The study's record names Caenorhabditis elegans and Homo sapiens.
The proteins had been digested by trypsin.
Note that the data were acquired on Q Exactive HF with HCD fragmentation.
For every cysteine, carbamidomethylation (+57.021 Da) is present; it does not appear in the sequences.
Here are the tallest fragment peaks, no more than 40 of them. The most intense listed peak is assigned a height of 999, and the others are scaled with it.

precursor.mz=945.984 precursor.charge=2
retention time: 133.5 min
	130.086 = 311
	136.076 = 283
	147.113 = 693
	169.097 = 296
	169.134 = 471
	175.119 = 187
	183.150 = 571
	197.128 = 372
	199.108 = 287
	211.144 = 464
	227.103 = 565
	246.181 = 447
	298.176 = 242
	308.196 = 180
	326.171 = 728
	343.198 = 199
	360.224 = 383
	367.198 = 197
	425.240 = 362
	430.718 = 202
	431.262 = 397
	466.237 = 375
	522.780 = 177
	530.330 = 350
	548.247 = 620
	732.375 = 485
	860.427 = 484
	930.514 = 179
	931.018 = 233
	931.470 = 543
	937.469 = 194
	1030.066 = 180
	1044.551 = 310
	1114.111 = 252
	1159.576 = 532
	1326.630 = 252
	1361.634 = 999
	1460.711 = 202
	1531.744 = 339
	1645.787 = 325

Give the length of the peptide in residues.
17 amino acid residues.

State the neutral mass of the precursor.
Neutral mass = 2 × (m/z − 1.00728) = 1889.953 Da.

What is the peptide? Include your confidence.
RFEDALQALDSDVANVK [0.99]

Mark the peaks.
130.086: y1-NH3, 147.113: y1, 246.181: y2, 343.198: y3-NH3, 360.224: y3, 431.262: y4, 466.237: b8++, 522.780: b9++, 530.330: y5, 548.247: b4, 732.375: b6, 860.427: b7, 931.470: b8, 937.469: precursor-NH3++, 1044.551: b9, 1159.576: b10, 1361.634: b12, 1460.711: b13, 1531.744: b14, 1645.787: b15